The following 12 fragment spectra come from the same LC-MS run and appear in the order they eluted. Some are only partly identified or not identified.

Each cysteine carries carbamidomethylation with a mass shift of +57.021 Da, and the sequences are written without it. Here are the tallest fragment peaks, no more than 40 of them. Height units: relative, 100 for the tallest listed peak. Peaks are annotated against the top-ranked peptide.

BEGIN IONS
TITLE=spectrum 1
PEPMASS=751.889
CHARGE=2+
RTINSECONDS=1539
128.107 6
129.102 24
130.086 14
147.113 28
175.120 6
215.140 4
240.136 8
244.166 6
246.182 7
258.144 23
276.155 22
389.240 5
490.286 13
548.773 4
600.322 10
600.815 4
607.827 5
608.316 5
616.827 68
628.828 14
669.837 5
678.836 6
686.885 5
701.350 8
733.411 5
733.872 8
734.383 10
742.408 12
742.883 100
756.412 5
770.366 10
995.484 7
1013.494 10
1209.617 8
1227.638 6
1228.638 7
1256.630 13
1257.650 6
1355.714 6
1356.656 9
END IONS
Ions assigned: 147.11 = y1 | 276.16 = y2 | 389.24 = y3 | 490.29 = y4 | 733.41 = y6 | 616.83 = y10(2+) | 770.37 = b6 | 1013.49 = b8 | 1356.66 = b11 | 678.84 = b11(2+) | 129.10 = y1-18 | 130.09 = y1-17 | 258.14 = y2-18 | 607.83 = y10-18(2+) | 608.32 = y10-17(2+) | 995.48 = b8-18 | 548.77 = b9-18(2+) | 1209.62 = b10-18 | 669.84 = b11-18(2+) | 128.11 = a1 | 742.88 = precursor-18(2+) | 215.14 = int. TI
Matches:
1) [Acetyl]-LDLRDDKDTIEK 85%
Intensity explained: 73% | Cleavages seen: 6 of 11

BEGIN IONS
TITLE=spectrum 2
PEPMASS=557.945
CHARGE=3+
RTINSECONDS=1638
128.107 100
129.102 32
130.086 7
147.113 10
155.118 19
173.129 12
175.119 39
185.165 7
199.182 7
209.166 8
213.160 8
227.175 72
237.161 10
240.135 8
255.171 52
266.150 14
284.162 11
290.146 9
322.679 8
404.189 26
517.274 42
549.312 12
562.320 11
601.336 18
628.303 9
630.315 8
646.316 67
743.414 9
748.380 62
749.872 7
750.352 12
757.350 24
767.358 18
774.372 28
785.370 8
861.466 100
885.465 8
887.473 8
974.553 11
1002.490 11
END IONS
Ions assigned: 175.12 = y1 | 290.15 = y2 | 404.19 = y3 | 517.27 = y4 | 646.32 = y5 | 774.37 = y6 | 1002.49 = y8 | 630.32 = y10(2+) | 284.16 = b2 | 785.37 = b6 | 628.30 = y5-18 | 757.35 = y6-17 | 750.35 = y12-17(2+) | 266.15 = b2-18 | 767.36 = b6-18 | 128.11 = a1
Matches:
1) [Acetyl]-LQEKEDLQELNDR 90%
Intensity explained: 46% | Cleavages seen: 10 of 12 | Source protein: Prelamin-A/C (LMNA, P02545) | Location: 29-41 | Species: Homo sapiens

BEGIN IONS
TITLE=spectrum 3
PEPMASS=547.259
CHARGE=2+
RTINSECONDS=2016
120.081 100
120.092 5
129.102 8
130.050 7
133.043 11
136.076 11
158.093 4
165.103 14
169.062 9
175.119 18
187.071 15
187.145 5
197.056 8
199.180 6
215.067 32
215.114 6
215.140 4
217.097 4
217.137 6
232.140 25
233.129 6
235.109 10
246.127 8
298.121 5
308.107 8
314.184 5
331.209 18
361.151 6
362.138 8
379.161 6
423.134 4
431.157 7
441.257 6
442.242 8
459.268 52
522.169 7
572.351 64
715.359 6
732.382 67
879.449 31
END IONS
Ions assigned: 175.12 = y1 | 232.14 = y2 | 331.21 = y3 | 459.27 = y4 | 572.35 = y5 | 732.38 = y6 | 879.45 = y7 | 215.07 = b2 | 362.14 = b3 | 522.17 = b4 | 158.09 = y1-17 | 215.11 = y2-17 | 314.18 = y3-17 | 441.26 = y4-18 | 442.24 = y4-17 | 715.36 = y6-17 | 197.06 = b2-18 | 187.07 = a2 | 308.11 = int. FC | 423.13 = int. DFC | 120.08 = imm F | 133.04 = imm C(cam)
Matches:
1) [Acetyl]-GDFCIQVGR 90%
Intensity explained: 80% | Cleavages seen: 7 of 8

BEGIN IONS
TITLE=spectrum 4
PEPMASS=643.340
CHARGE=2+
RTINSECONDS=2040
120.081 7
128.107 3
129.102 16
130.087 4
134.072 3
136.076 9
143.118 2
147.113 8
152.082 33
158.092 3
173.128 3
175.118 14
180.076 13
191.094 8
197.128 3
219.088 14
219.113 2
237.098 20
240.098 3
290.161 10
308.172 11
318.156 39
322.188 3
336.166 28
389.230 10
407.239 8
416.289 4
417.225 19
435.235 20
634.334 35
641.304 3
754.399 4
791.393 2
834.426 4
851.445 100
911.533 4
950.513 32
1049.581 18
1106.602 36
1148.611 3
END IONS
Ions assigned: 175.12 = y1 | 641.30 = y5 | 754.40 = y6 | 851.45 = y7 | 950.51 = y8 | 1049.58 = y9 | 1106.60 = y10 | 180.08 = b1 | 237.10 = b2 | 336.17 = b3 | 435.24 = b4 | 158.09 = y1-17 | 834.43 = y7-17 | 219.09 = b2-18 | 318.16 = b3-18 | 417.23 = b4-18 | 152.08 = a1 | 308.17 = a3 | 407.24 = a4 | 634.33 = precursor-18(2+) | 197.13 = int. VP | 136.08 = imm Y
Matches:
1) [Acetyl]-HGVVPLATYMR 85%
Intensity explained: 83% | Cleavages seen: 7 of 10 | Source protein: Large ribosomal subunit protein eL21 (RPL21, P46778) | Location: 22-32 | Species: Homo sapiens

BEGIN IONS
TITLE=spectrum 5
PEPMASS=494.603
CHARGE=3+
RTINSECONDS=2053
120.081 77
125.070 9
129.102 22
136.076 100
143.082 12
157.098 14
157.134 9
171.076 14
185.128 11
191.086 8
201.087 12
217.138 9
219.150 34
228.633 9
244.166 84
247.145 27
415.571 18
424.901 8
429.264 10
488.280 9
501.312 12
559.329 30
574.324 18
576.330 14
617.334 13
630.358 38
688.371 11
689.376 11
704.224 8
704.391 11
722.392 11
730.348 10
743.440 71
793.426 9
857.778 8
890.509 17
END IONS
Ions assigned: 244.17 = y2 | 617.33 = y5 | 688.37 = y6 | 559.33 = b5 | 722.39 = b6 | 793.43 = b7 | 129.10 = y1-18 | 136.08 = imm Y | 689.38 = y6 iso1
Matches:
1) KSVMLYAAEMIPK as its M+1 isotope 90%
Intensity explained: 37% | Cleavages seen: 5 of 12 | Source protein: Signal recognition particle 19 kDa protein (SRP19, P09132) | Location: 102-114 | Species: Homo sapiens

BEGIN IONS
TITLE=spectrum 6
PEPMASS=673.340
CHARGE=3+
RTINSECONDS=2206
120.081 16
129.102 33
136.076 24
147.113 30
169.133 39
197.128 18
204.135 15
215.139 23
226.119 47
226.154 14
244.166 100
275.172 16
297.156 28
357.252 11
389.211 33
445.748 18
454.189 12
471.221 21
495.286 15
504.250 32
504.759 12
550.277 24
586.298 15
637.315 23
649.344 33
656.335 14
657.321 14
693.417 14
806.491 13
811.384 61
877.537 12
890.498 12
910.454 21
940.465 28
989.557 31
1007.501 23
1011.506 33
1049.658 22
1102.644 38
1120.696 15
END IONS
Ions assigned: 147.11 = y1 | 637.32 = y5 | 811.38 = y7 | 910.45 = y8 | 1007.50 = y9 | 504.25 = y9(2+) | 550.28 = b4 | 649.34 = b5 | 940.47 = b8 | 1011.51 = b9 | 129.10 = y1-18 | 226.12 = int. GAP | 297.16 = int. AGAP | 136.08 = imm Y
Matches:
1) [Acetyl]-LWAHVYAGAPVSSPEYTK 35%

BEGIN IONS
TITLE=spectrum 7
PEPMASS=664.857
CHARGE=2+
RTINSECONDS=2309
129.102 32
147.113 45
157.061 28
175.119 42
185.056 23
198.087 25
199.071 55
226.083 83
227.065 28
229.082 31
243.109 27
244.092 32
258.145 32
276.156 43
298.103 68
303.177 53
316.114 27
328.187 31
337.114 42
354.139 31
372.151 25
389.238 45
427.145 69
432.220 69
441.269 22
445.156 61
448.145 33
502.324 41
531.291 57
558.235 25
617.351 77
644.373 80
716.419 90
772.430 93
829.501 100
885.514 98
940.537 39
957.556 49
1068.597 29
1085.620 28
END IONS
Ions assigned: 147.11 = y1 | 276.16 = y2 | 389.24 = y3 | 502.32 = y4 | 617.35 = y5 | 716.42 = y6 | 829.50 = y7 | 957.56 = y8 | 1085.62 = y9 | 244.09 = b2 | 372.15 = b3 | 129.10 = y1-18 | 258.15 = y2-18 | 940.54 = y8-17 | 1068.60 = y9-17 | 226.08 = b2-18 | 227.07 = b2-17 | 354.14 = b3-18 | 243.11 = int. NQ | 328.19 = int. LVD | 441.27 = int. LVDI
Matches:
1) [Acetyl]-SNQQLVDIIEK 65%

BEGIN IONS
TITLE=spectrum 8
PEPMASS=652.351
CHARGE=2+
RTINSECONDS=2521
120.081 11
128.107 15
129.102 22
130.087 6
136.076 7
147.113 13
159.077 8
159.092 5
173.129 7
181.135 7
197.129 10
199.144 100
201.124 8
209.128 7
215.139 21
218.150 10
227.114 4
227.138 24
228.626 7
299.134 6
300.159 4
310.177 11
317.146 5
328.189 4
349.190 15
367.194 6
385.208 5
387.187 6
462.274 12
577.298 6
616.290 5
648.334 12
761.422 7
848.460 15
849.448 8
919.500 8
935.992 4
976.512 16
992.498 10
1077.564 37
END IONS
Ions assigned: 147.11 = y1 | 218.15 = y2 | 349.19 = y3 | 462.27 = y4 | 577.30 = y5 | 648.33 = y6 | 761.42 = y7 | 848.46 = y8 | 919.50 = y9 | 976.51 = y10 | 1077.56 = y11 | 227.14 = b2 | 328.19 = b3 | 385.21 = b4 | 129.10 = y1-18 | 130.09 = y1-17 | 201.12 = y2-17 | 209.13 = b2-18 | 310.18 = b3-18 | 367.19 = b4-18 | 199.14 = a2 | 159.08 = int. TG | 197.13 = int. IT-18 | 215.14 = int. IT | 317.15 = int. TGAS | 387.19 = int. SLAD
Matches:
1) [Acetyl]-AITGASLADIMAK 75%

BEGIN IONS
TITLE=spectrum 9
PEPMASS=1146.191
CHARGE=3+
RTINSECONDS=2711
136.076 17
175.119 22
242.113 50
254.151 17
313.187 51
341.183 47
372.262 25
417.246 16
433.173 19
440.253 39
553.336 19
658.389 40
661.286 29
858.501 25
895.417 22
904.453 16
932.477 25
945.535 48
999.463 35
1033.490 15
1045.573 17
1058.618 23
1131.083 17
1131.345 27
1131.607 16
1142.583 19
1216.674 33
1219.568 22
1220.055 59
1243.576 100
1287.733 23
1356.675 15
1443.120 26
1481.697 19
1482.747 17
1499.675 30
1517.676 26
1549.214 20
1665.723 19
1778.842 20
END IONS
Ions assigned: none
Matches: unassigned

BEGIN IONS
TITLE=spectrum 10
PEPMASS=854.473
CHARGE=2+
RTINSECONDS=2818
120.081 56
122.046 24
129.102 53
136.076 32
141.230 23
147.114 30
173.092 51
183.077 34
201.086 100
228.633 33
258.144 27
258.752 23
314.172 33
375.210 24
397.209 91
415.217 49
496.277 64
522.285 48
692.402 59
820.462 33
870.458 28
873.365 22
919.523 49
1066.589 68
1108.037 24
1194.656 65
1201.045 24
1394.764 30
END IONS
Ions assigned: 147.11 = y1 | 522.29 = y4 | 692.40 = y6 | 820.46 = y7 | 919.52 = y8 | 1066.59 = y9 | 1194.66 = y10 | 1394.76 = y12 | 201.09 = b2 | 314.17 = b3 | 415.22 = b4 | 129.10 = y1-18 | 258.14 = y2-18 | 183.08 = b2-18 | 397.21 = b4-18 | 496.28 = b5-18 | 870.46 = b8-18 | 173.09 = a2 | 120.08 = imm F
Matches:
1) [Acetyl]-SALTVQFVQGIFVEK 90%
Intensity explained: 81% | Cleavages seen: 10 of 14

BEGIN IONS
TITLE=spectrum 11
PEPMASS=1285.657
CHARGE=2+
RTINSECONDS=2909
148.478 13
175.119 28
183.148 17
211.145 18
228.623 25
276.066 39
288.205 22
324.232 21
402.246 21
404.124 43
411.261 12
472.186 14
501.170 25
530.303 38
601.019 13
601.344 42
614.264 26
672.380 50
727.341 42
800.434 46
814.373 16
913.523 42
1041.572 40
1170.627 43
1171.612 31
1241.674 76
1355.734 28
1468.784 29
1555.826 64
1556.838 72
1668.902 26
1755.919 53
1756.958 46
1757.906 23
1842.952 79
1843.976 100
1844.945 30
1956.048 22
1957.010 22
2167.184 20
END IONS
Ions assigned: 175.12 = y1 | 288.21 = y2 | 402.25 = y3 | 530.30 = y4 | 601.34 = y5 | 672.38 = y6 | 800.43 = y7 | 913.52 = y8 | 1041.57 = y9 | 1170.63 = y10 | 1241.67 = y11 | 1468.78 = y13 | 1555.83 = y14 | 1668.90 = y15 | 1755.92 = y16 | 1842.95 = y17 | 1956.05 = y18 | 276.07 = b2 | 404.12 = b3 | 501.17 = b4 | 614.26 = b5 | 727.34 = b6 | 814.37 = b7 | 183.15 = int. PL-28 | 211.15 = int. PL | 411.26 = int. PLLS | 1556.84 = y14 iso1
Matches:
1) DCQPLLSSLSNLAEQLQAAQNLR as its M+1 isotope 99%
Intensity explained: 73% | Cleavages seen: 20 of 22 | Source protein: AFG2-interacting ribosome maturation factor (AIRIM, Q9NX04) | Location: 34-56 | Species: Homo sapiens

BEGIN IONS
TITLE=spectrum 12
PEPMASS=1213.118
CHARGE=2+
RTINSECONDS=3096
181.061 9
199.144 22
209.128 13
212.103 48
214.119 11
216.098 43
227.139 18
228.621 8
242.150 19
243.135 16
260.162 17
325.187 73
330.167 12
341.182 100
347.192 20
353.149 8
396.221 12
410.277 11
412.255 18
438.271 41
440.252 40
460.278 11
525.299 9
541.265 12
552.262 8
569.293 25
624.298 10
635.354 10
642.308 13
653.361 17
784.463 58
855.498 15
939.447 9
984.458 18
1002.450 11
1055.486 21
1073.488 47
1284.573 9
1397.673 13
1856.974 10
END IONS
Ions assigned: 260.16 = y2 | 347.19 = y3 | 460.28 = y4 | 784.46 = y7 | 855.50 = y8 | 1856.97 = y18 | 227.14 = b2 | 341.18 = b3 | 440.25 = b4 | 569.29 = b5 | 939.45 = b9 | 242.15 = y2-18 | 243.14 = y2-17 | 330.17 = y3-17 | 209.13 = b2-18 | 552.26 = b5-17 | 199.14 = a2 | 412.26 = a4 | 212.10 = int. PN | 214.12 = int. NV | 216.10 = int. SQ | 325.19 = int. PNI | 438.27 = int. PNII | 541.27 = int. PDGTGL | 653.36 = int. PNIISQ
Matches:
1) [Acetyl]-ALNVEPDGTGLTCSLAPNIISQL 40%

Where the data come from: The origin of the sample is Homo sapiens. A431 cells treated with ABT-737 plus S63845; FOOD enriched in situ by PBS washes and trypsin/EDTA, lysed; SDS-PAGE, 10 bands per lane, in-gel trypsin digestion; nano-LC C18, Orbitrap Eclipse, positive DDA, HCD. Sample details: strain: A431; treatment: BH3-mimetic cocktail (ABT-737 plus S63845); dose: 2.5 µM ABT-737, 0.5 µM S63845. The sample was digested using trypsin. Instrument: Orbitrap Eclipse; fragmentation: HCD.